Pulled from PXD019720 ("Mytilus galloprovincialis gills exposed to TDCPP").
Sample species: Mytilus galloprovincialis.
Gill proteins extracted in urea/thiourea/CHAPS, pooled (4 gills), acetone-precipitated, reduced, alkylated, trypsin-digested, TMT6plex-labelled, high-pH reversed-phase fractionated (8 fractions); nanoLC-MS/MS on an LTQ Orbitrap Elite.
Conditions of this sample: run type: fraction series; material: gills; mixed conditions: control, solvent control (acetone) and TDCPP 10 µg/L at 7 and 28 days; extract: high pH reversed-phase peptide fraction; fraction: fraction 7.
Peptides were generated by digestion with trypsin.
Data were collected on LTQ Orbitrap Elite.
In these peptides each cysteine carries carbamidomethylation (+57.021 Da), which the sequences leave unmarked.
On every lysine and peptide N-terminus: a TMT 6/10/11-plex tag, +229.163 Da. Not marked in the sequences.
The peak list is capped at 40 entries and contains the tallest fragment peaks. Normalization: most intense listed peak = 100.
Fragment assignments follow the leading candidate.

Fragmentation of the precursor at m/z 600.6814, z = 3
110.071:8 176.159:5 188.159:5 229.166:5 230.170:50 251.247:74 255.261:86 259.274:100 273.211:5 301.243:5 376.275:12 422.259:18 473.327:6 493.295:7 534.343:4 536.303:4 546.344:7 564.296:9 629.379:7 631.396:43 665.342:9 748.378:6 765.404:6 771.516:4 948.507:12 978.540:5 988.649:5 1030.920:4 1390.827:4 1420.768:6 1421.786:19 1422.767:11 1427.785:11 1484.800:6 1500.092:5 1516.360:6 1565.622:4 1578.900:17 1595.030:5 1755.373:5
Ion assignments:
| m/z | ion |
|---|---|
| 376.28 | y_1 |
| 534.34 | y_3 |
| 631.40 | y_4 |
| 988.65 | y_5 |
| 564.30 | b_3 |
| 665.34 | b_4 |
| 748.38 | b_5-CH4SO |
| 422.26 | a_2 |
| 536.30 | a_3 |
| 230.17 | whole tag |
Peptide: GYNTM[+15.9949]KPGTK (high, 99%)
Elemental formula: C71[13C]12H137N16[15N]3O22S
Theoretical neutral mass: 1799.0220 Da
Mass error: +0.2 ppm
Cleavages seen: 6 of 9
From protein: NAD(P)H oxidase (H2O2-forming) (MGAL_10B003361, A0A8B6EV54)
Location: 941-950
Observed mass: 1799.022 Da